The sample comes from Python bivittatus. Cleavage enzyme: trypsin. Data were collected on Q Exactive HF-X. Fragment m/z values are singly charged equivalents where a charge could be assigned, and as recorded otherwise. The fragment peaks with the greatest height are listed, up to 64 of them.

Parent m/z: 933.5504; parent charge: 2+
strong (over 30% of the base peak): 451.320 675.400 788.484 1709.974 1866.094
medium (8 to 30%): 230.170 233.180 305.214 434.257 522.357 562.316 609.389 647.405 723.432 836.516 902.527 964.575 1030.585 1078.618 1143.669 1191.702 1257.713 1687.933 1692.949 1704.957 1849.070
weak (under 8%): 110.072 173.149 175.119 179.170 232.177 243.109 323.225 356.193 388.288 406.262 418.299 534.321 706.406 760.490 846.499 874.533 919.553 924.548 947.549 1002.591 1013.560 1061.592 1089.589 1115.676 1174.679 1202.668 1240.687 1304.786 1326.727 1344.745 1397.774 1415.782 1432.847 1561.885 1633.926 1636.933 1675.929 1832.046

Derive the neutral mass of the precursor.
Neutral mass = 2 × (m/z − 1.00728) = 1865.086 Da.

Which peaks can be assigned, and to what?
{"y1 +K(+304.21)": 451.320, "y2 +A": 522.357, "y3 +S": 609.389, "y4 +N": 723.432, "y5 +L": 836.516, "y6 +Q": 964.575, "y7 +N": 1078.618, "y8 +L": 1191.702, "y9 +L": 1304.786, "y10 +Q": 1432.847, "b1 +(+304.21)-E": 434.257, "b2 +Q": 562.316, "b3 +L": 675.400, "b4 +L": 788.484, "b5 +N": 902.527, "b6 +Q": 1030.585, "b7 +L": 1143.669, "b8 +N": 1257.713, "b9 +S": 1344.745, "b10 +A": 1415.782, "y4-NH3": 706.406, "y6-NH3": 947.549, "y7-NH3": 1061.592, "y8-NH3": 1174.679, "b6-NH3": 1013.560, "b8-NH3": 1240.687, "b9-H2O": 1326.727, "b10-H2O": 1397.774, "a1": 406.262, "a2": 534.321, "a3": 647.405, "a4": 760.490, "a5": 874.533, "a6": 1002.591, "a7": 1115.676, "parent-H2O^2+": 924.548, "parent": 1866.094, "internal-NQ": 243.109, "internal-LNQ": 356.193, "tag ion": 305.214}

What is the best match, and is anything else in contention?
(+304.21)-EQLLNQLNSAK(+304.21)
ID confidence: 0.99